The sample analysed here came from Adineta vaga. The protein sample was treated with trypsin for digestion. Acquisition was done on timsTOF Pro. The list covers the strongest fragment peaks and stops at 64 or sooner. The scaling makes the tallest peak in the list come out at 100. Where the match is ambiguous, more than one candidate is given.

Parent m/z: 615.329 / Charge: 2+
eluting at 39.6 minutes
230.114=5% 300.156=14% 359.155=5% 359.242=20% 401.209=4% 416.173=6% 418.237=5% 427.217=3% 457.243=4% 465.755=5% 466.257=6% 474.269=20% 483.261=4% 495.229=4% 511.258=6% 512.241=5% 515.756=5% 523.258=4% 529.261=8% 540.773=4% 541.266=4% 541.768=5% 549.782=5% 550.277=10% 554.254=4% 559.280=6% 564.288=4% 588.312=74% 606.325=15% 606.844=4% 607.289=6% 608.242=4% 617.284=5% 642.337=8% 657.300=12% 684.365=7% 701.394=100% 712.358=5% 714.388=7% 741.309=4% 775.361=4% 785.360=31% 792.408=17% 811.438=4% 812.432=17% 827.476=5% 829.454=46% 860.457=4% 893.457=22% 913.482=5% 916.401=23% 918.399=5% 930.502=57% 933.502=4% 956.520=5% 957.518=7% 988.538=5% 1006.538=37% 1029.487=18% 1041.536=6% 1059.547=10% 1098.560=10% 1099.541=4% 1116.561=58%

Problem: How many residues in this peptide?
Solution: 11 residues in total.

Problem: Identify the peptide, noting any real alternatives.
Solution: IGETQLNDALR
Match confidence: 99%

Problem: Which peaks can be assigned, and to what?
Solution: {"y3": 359.242, "y4": 474.269, "y5": 588.312, "y6": 701.394, "y7": 829.454, "y8": 930.502, "y8^2": 465.755, "y9": 1059.547, "y10": 1116.561, "b3": 300.156, "b4": 401.209, "b5": 529.261, "b6": 642.337, "y4-17": 457.243, "y6-17": 684.365, "y7-18": 811.438, "y7-17": 812.432, "y8-17": 913.482, "y9-18": 1041.536, "y10-18": 1098.560, "y10-17": 1099.541, "y10-18^2": 549.782, "y10-17^2": 550.277, "b5-18": 511.258, "b5-17": 512.241, "parent-18^2": 606.325, "internal TQ": 230.114, "internal ETQ": 359.155}

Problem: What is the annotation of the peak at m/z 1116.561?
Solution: m/z 1116.561 represents y10, namely the last 10 residues (GETQLNDALR), charge 1+.